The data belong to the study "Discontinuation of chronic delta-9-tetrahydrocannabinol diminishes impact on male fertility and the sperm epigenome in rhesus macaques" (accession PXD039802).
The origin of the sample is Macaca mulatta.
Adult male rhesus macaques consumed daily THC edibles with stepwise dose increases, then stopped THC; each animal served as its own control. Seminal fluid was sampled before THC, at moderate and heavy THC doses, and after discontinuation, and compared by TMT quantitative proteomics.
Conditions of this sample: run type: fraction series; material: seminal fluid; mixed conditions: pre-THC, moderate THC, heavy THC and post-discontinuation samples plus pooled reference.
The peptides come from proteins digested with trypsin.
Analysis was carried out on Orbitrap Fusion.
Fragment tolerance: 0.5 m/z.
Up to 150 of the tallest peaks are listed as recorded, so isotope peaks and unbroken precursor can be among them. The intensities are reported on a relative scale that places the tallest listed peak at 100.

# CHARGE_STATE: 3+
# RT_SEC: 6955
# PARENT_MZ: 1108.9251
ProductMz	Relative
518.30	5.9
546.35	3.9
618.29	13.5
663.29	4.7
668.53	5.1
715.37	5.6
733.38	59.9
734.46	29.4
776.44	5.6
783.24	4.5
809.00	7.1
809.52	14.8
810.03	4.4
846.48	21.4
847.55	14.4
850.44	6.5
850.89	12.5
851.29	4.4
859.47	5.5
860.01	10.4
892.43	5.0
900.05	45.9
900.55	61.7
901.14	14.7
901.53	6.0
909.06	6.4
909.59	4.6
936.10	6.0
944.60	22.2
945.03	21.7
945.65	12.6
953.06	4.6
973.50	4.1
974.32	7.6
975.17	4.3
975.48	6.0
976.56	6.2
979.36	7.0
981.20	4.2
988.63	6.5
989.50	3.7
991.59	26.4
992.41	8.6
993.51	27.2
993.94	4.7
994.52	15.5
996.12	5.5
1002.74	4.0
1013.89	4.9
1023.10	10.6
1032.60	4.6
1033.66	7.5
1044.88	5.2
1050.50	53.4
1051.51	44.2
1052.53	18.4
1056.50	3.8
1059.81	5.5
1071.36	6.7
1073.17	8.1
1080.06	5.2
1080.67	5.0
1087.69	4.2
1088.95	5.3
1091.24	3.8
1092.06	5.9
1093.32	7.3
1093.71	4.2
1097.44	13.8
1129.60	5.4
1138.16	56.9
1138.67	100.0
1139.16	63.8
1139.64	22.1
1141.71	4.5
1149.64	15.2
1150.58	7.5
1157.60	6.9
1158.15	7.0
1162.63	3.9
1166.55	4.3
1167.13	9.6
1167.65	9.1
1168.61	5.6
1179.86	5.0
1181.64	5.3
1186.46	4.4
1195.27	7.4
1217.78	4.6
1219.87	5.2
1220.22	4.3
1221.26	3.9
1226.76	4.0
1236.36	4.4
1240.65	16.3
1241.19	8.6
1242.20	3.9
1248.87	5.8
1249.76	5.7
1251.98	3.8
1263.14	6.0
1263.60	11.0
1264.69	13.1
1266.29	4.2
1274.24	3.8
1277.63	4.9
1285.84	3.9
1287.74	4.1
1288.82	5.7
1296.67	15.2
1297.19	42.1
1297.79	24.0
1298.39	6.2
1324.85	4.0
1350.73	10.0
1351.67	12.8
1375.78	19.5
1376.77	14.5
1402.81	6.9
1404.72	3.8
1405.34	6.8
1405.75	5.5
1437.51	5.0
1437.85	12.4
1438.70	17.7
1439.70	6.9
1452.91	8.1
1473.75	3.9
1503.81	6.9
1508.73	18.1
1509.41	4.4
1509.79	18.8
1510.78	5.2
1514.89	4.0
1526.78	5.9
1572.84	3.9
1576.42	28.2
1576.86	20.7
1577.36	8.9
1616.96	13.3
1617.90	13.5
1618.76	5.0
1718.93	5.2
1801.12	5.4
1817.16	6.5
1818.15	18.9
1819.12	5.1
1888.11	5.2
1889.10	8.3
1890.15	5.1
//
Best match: [TMTpro]-LQGTTSVLGDVQLTVASSNVGFIDTDQVR
Assignment confidence: 99%
Chemical formula: C137[13C]7H239N37[15N]2O50
Monoisotopic mass: 3323.7534 Da
Error: +0.0 ppm
Matched intensity: 38%
Neutral mass: 3323.753 Da
Residues whose order the peaks leave open: L1-Q2, G3-S6, L8-V11, T14-V15, T25-R29
Fragment ions: 546.35: b2, 618.29: y5, 715.37: y6-H2O, 733.38: y6, 734.46: y6 iso1, 846.48: y7, 847.55: y7 iso1, 892.43: b6, 900.05: b15-H2O(2+), 909.06: b15(2+), 944.60: b16(2+), 991.59: b7, 992.41: b7 iso1, 993.51: y8, 1050.50: y9, 1051.51: y9 iso1, 1138.16: b20(2+), 1149.64: y10, 1150.58: y10 iso1, 1167.13: b21(2+), 1167.65: y22(2+), 1240.65: b22(2+), 1263.60: y11, 1297.19: b23(2+), 1350.73: y12, 1375.78: b11, 1376.77: b11 iso1, 1503.81: b12, 1508.73: y14, 1616.96: b13, 1617.90: b13 iso1, 1817.16: b15, 1888.11: b16